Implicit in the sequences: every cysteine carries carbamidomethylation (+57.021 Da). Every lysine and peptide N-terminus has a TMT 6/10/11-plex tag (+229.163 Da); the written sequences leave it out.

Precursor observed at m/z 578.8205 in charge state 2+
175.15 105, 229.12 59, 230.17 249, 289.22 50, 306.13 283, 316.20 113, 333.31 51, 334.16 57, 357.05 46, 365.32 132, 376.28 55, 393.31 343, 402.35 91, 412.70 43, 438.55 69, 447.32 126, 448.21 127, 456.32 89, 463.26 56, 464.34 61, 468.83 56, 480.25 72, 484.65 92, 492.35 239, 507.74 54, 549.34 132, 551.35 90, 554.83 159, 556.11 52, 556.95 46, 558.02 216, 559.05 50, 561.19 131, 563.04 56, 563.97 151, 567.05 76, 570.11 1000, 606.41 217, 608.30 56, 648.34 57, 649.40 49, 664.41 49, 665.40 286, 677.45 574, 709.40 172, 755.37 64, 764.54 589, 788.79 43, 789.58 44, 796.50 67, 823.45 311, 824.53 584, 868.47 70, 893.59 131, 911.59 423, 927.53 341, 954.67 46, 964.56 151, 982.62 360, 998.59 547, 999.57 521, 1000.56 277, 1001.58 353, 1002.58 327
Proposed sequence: YVNAFSAR
Confidence: high, 99%
Modifications: only the fixed ones
Elemental formula: C50[13C]4H82N13[15N]O14
Mass error: +2.2 ppm
Share of listed intensity explained: 50%
Bond coverage: 7 of 7
Protein's organism: Homo sapiens
Interpreted peaks: y1 at 175.15, y2-NH3 at 229.12, y3-NH3 at 316.20, y3 at 333.31, a1 at 365.32, b1 at 393.31, y4-NH3 at 463.26, a2 at 464.34, y4 at 480.25, b2 at 492.35, y5 at 551.35, precursor-H2O^2 at 570.11, b3 at 606.41, y6-NH3 at 648.34, y6 at 665.40, b4 at 677.45, y7 at 764.54, a5 at 796.50, b5 at 824.53, b6-H2O at 893.59, b6 at 911.59, a7 at 954.67, b7-H2O at 964.56, b7 at 982.62

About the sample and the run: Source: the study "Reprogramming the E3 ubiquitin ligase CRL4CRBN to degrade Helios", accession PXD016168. Organism(s): Homo sapiens. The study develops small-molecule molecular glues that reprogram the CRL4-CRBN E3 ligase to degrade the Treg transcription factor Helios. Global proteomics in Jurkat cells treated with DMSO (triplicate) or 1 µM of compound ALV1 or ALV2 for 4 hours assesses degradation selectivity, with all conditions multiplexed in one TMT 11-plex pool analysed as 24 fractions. Urea lysis, reduction/alkylation, methanol/chloroform precipitation, LysC/trypsin digestion, TMT 11-plex labelling, high-pH reversed-phase fractionation into 24 pooled fractions; nanoLC 190 min gradient on Orbitrap Fusion Lumos. Conditions of this sample: run type: fraction series; strain: Jurkat; material: cells; health: T-cell acute lymphoblastic leukemia cell line; time: 4 hours; tmt channels: vehicle (DMSO) x3, ALV1 1 µM, ALV2 1 µM; fraction: 20. Digestion was done with trypsin. Data were collected with CID fragmentation on Orbitrap Fusion Lumos. Fragment m/z values are accurate only to about 0.5.